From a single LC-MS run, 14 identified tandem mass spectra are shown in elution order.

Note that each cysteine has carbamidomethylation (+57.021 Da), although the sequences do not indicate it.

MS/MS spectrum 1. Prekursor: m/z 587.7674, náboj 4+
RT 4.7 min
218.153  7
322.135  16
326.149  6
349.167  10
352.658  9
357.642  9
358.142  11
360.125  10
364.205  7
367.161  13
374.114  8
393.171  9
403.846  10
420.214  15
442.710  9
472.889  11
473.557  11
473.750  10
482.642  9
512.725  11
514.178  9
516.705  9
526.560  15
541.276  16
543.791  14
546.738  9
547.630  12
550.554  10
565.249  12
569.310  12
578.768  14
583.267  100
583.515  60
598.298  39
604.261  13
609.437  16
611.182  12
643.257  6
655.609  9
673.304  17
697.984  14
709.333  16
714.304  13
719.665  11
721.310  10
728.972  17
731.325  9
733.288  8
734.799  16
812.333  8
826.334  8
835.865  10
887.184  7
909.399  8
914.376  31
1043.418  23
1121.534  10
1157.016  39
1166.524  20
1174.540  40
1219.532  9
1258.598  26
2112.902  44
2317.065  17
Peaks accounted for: y2 +AK 218.153, y5 +GEH 541.276, y6 +G 598.298, y10 1121.534, y11 +H 1258.598, y12++ +S 673.304, y13+++ +A 472.889, y16-NH3++ 835.865, b6-H2O 643.257, b6-H2O++ 322.135, b7-H2O 714.304, b8-H2O++ 393.171, b9-H2O 914.376, b20-H2O 2112.902, precursor-H2O++++ 583.267, precursor-NH3++++ 583.515
Call: EAGHHEAAEASHEEHKGGEHAK, probable, 90%
Precursor error: +3.4 ppm
Bonds covered: 7 of 21
Order not fixed by the main ion series: E1-E9, E13-K16, G18-H20, A21-K22

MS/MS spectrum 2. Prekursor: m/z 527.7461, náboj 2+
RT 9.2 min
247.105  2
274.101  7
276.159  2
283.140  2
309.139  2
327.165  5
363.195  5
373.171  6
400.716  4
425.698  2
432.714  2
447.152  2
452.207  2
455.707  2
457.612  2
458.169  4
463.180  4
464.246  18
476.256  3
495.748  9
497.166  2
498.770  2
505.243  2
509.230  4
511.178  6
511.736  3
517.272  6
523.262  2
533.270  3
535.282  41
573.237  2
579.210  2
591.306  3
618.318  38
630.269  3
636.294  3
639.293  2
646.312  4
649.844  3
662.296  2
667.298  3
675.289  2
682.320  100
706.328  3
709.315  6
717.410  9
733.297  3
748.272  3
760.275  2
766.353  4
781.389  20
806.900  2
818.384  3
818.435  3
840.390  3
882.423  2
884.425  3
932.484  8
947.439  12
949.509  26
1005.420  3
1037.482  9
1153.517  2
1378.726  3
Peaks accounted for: y3 +STR 363.195, y4 +T 464.246, y5 +A 535.282, y6 +M[Oxidation] 682.320, y7 +V 781.389, y8 +T 882.423, b3 +GDT 274.101, b4 +V 373.171, y5-H2O 517.272, y6-CH4SO 618.318, y8-CH4SO 818.435, y8-H2O++ 432.714, b6-H2O 573.237, precursor-CH4SO++ 495.748
Call: GDTVM[Oxidation]ATSTR, secure, 99%
Precursor error: +1.5 ppm
Bonds covered: 6 of 9
Order not fixed by the main ion series: G1-D2, S8-R10

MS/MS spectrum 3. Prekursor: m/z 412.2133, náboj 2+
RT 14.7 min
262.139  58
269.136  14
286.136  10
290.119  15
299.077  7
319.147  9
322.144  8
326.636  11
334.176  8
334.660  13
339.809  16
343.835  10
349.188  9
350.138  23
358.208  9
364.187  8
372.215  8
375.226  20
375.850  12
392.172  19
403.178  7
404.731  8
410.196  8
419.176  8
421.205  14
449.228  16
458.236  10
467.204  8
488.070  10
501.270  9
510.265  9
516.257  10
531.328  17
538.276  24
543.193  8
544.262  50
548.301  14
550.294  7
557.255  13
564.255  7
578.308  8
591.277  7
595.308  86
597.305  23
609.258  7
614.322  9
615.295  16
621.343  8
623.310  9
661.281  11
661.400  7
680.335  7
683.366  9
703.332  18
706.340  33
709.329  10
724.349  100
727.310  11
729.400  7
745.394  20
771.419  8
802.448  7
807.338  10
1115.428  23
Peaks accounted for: y2 +DK 262.139, y3 +I 375.226, y5 +GY 595.308, y6 +E 724.349, b3 +VEG 286.136, y6-H2O 706.340, GYI internal 334.176
Call: VEGYIDK, secure, 98%
Precursor error: -0.3 ppm
Bonds covered: 5 of 6
Order not fixed by the main ion series: D6-K7

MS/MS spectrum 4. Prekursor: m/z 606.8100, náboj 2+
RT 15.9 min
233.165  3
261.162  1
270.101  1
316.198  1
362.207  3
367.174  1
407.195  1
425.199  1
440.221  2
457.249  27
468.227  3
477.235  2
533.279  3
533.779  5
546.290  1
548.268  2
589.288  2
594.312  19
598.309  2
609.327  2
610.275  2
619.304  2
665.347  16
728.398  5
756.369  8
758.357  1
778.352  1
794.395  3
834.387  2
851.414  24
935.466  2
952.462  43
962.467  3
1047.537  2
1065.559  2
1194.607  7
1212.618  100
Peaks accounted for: y4 457.249, y5 +H 594.312, y6 +A 665.347, y7 +E 794.395, y8 +G 851.414, y9 +T 952.462, y10 +L 1065.559, y10++ 533.279, b2 +FL 261.162, b3 +T 362.207, b5 +GE 548.268, b6 +A 619.304, b7 +H 756.369, y4-NH3 440.221, y8-NH3 834.387, y9-NH3++ 468.227, y10-H2O 1047.537, a2 233.165, precursor 1212.618
Call: FLTGEAHPNAR, secure, 99%
Precursor error: +0.6 ppm
Bonds covered: 7 of 10
Order not fixed by the main ion series: P8-R11

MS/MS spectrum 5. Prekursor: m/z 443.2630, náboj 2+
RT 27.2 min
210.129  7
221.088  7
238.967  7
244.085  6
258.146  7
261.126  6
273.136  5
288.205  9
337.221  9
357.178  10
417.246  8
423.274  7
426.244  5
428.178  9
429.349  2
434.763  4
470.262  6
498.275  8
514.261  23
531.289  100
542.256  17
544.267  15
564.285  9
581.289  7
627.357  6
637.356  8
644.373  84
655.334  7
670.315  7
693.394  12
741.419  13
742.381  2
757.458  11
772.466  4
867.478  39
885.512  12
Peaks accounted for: y2 +IR 288.205, y3 +E 417.246, y4 +N 531.289, y5 +L 644.373, y6 +L 757.458, y4-NH3 514.261, b3-H2O 337.221, b5-NH3 581.289, b6-H2O 693.394, precursor 885.512, LNE internal 357.178, LLNE internal 470.262
Call: QLLNEIR, secure, 99%
Precursor error: +3.9 ppm
Bonds covered: 5 of 6
Order not fixed by the main ion series: I6-R7

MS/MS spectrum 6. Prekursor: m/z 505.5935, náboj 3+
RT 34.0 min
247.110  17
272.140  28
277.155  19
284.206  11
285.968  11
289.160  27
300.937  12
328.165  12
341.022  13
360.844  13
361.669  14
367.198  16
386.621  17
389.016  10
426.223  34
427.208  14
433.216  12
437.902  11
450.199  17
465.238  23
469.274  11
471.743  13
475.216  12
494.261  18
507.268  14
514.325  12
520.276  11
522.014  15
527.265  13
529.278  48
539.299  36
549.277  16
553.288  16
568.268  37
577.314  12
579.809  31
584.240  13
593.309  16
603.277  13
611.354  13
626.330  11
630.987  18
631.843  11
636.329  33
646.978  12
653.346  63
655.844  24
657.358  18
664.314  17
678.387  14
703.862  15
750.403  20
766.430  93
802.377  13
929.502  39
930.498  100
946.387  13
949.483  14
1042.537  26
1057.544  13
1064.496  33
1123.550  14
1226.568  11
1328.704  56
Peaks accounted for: y2 +NR 289.160, y3 +H 426.223, y4 +L 539.299, y5 +N 653.346, y6 +L 766.430, y7 +Y 929.502, y8 +Q 1057.544, y8++ 529.278, y9++ +T 579.809, y11 +GL 1328.704, y2-NH3 272.140, y5-NH3 636.329, y11-H2O++ 655.844, b6-H2O 568.268, YL internal 277.155
Call: GEGLTQYLNLHNR, secure, 99%
Precursor error: -3.3 ppm
Bonds covered: 9 of 12
Order not fixed by the main ion series: G1-E2, G3-L4, N12-R13

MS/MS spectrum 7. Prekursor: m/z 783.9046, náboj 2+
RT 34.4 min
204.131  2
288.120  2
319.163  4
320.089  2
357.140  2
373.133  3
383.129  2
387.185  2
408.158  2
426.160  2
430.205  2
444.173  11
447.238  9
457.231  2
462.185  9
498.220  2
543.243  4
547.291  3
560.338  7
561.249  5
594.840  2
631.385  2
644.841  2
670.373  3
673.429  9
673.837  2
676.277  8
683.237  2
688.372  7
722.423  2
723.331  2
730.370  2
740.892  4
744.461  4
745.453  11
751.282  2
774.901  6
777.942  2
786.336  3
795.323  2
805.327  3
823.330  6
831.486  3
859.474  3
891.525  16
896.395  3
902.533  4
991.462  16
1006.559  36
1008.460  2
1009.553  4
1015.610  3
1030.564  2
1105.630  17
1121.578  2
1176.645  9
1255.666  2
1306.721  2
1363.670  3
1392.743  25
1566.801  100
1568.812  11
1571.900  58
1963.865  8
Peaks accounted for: y2 +GK 204.131, y3 +D 319.163, y5 +LK 560.338, y6 +L 673.429, y7 +A 744.461, y8 +F 891.525, y9 +D 1006.559, y10 +V 1105.630, y11 +A 1176.645, y13 +SE 1392.743, b5 462.185, b6 +V 561.249, b7 +D 676.277, b13 1363.670, y12-NH3++ 644.841, y13-NH3++ 688.372, b4-H2O 373.133, b5-H2O 444.173, b6-H2O 543.243, b8-H2O 805.327, b13-NH3++ 673.837, precursor-H2O++ 774.901, precursor 1566.801, SEA internal 288.120, SEAV internal 387.185
Call: SSSEAVDFALLKDGK, secure, 99%
Precursor error: +0.6 ppm
Bonds covered: 10 of 14
Order not fixed by the main ion series: S3-E4, L11-K12, G14-K15

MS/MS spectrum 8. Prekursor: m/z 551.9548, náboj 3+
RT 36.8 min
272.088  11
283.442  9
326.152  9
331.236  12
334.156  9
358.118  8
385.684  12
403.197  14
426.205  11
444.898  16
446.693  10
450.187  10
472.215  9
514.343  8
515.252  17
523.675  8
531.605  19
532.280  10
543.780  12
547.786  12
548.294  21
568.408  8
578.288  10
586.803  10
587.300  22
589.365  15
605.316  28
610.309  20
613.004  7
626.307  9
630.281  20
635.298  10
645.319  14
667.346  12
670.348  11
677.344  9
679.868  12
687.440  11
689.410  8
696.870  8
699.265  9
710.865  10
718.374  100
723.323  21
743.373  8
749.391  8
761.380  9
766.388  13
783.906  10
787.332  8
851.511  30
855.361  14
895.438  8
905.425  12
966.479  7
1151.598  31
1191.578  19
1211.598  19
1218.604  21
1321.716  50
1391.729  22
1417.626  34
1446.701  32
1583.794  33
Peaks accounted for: y3 +IAK 331.236, y6 +VKE 687.440, y9++ +EDY 547.786, y11 +IN 1321.716, y12++ +N 718.374, y10-NH3 1191.578, b7-NH3 787.332
Call: AFNINEDYVKEIAK, probable, 90%
Precursor error: +1.0 ppm
Bonds covered: 5 of 13
Order not fixed by the main ion series: A1-F2, I4-N5, E6-Y8, V9-E11, I12-K14

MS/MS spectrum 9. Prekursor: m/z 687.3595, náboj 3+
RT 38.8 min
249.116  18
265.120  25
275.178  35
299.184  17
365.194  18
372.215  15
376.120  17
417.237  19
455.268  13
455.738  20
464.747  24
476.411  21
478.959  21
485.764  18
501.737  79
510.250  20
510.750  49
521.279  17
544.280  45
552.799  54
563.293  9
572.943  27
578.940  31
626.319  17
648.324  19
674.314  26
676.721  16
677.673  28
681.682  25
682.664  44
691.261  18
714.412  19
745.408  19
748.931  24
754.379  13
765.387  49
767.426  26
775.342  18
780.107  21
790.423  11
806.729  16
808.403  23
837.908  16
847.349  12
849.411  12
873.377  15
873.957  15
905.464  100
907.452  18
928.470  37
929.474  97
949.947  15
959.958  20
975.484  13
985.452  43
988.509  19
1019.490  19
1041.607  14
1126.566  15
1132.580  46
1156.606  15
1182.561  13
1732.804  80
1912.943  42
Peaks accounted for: y7 928.470, y7++ 464.747, y8++ +I 521.279, b4 563.293, b6 +LN 790.423, b7 +D 905.464, b8 +N 1019.490, b8++ 510.250, b9 +I 1132.580, b10++ +Y 648.324, y7-H2O++ 455.738, b8-NH3++ 501.737, precursor-NH3+++ 681.682
Call: RKYDLNDNIYTEFLQK, probable, 90%
Precursor error: +9.3 ppm
Bonds covered: 6 of 15
Order not fixed by the main ion series: R1-D4, L5-N6, T11-K16

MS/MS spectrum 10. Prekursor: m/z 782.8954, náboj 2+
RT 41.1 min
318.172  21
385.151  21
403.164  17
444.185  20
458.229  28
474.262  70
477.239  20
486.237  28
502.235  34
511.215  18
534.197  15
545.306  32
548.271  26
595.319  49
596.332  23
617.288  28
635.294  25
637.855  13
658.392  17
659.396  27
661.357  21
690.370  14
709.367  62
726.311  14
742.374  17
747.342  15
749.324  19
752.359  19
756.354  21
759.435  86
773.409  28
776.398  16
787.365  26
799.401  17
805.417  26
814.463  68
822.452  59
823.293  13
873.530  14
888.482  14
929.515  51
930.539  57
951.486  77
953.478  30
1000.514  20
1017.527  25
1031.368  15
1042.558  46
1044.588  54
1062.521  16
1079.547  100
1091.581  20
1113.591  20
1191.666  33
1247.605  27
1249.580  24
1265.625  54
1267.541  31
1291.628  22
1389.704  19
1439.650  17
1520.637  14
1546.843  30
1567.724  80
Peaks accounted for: y5 595.319, y6 +N 709.367, y7 +L 822.452, y8 +E 951.486, y9 +Q 1079.547, y10 +W 1265.625, b4 486.237, y7-NH3 805.417, y9-NH3 1062.521, y10-H2O 1247.605, b6-NH3 726.311, WQE internal 444.185
Call: GEIWQELNGTYVR, secure, 99%
Precursor error: +5.2 ppm
Bonds covered: 6 of 12
Order not fixed by the main ion series: G1-I3, G9-R13

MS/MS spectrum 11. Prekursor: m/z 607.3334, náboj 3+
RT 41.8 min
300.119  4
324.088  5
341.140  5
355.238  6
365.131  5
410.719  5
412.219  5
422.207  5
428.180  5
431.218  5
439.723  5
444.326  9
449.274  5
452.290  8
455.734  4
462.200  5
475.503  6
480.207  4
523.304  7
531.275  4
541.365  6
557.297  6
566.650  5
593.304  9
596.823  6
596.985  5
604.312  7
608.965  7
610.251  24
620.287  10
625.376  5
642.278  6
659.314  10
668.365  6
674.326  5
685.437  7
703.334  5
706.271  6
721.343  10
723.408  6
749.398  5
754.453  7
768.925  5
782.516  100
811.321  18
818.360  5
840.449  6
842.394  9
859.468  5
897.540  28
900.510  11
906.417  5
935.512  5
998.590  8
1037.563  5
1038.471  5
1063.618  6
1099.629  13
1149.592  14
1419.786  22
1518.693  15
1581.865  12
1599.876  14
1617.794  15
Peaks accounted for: y4 444.326, y7 +PQL 782.516, y8 +D 897.540, y8++ 449.274, y9 +T 998.590, y10 +T 1099.629, b5 480.207, b6 +L 593.304, b7 +Q 721.343, b10 +TTD 1038.471, y15-H2O 1599.876, b5-H2O 462.200, b7-H2O 703.334, b9-NH3 906.417, PQLL internal 452.290
Call: TTYGGLQTTDPQLLALK, probable, 90%
Precursor error: +3.1 ppm
Bonds covered: 7 of 16
Order not fixed by the main ion series: T1-G5, P11-L13, L14-K17

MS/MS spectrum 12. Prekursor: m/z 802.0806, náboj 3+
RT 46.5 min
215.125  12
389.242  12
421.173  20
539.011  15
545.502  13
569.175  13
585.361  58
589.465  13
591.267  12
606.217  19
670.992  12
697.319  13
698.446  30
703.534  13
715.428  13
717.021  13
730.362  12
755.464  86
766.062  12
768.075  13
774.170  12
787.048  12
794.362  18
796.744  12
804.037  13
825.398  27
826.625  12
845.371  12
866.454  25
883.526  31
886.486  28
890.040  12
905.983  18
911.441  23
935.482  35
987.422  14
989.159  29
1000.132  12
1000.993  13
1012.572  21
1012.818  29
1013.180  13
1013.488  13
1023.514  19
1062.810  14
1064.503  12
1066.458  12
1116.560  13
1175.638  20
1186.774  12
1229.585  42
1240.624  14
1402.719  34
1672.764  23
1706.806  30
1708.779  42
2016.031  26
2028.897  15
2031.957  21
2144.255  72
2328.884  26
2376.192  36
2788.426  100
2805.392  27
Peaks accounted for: y3 +IEK 389.242, y5 +PV 585.361, y6 +L 698.446, y7 +G 755.464, y8 +Q 883.526, y9 +E 1012.572, y10 +Y 1175.638, b11 1229.585, b14++ +YEQ 825.398, b15 +G 1706.806, b15-NH3++ 845.371, YEQ internal 421.173
Call: TIWFHSASLGEYEQGLPVIEK, probable, 90%
Precursor error: +3.7 ppm
Bonds covered: 7 of 20
Order not fixed by the main ion series: T1-E11, P17-V18, I19-K21

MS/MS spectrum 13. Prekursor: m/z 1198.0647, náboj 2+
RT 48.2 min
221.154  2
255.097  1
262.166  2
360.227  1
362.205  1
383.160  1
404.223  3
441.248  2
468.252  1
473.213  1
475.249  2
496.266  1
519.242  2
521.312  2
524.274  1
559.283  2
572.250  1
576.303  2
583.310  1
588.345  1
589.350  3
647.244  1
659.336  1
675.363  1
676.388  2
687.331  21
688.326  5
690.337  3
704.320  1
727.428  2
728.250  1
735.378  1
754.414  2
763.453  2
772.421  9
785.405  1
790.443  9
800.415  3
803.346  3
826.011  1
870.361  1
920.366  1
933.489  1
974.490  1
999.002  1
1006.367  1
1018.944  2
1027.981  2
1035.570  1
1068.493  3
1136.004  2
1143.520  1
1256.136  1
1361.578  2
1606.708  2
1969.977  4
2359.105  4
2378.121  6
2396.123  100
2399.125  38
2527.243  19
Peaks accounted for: y4 519.242, y6 +PA 687.331, y7 +L 800.415, y12 1361.578, y14++ +PF 803.346, b3 +IFV 360.227, b5 +ID 588.345, b7 +TT 790.443, b7-H2O 772.421
Call: IFVIDTTPFSDDEDLPADEQK, probable, 90%
Precursor error: +1.4 ppm
Bonds covered: 7 of 20
Order not fixed by the main ion series: I1-V3, I4-D5, P8-F9, S10-D14, P16-A17, D18-K21

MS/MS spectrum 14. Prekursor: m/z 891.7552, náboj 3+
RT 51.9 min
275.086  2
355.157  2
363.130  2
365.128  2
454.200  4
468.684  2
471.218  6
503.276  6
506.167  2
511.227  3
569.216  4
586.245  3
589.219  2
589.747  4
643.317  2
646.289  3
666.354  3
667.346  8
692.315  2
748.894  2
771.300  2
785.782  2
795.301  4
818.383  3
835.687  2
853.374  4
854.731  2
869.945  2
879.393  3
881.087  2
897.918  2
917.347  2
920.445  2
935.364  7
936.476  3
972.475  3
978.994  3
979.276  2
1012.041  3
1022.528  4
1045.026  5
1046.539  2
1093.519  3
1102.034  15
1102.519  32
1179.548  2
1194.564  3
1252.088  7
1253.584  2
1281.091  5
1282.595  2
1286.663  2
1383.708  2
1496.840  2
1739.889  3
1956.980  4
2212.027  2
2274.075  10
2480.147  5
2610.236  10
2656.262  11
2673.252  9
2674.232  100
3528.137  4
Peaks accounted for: y6 666.354, y9 +NEL 1022.528, y12 +VDF 1383.708, y13++ +L 748.894, y15++ +IE 869.945, y17 +AM[Oxidation] 1956.980, y17++ 978.994, y19++ +DM 1102.034, y20 +A 2274.075, y21++ +N 1194.564, y22++ +D 1252.088, b5 471.218, b6 +D 586.245, b9 +MAM[Oxidation] 935.364, y19-NH3++ 1093.519, b5-NH3 454.200, b6-NH3 569.216, b8-NH3 771.300, b9-H2O 917.347, precursor 2673.252
Call: LGDNADMAM[Oxidation]IELVDFNELYNGGKK, probable, 90%
Precursor error: -0.9 ppm
Bonds covered: 11 of 23
Order not fixed by the main ion series: L1-G2, A8-M9, I10-E11, V13-F15, N16-L18, Y19-K24

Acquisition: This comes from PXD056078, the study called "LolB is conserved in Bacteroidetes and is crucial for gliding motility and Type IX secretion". Source organism: Flavobacterium johnsoniae. Membranes pelleted by ultracentrifugation, inner membrane solubilized with N-lauroylsarcosine; FASP trypsin digestion; nanoElute2 60 min gradient, C18 25 cm column; timsTOF Pro PASEF; PEAKS label-free quantification. Proteolysis: trypsin. The instrument was timsTOF Pro.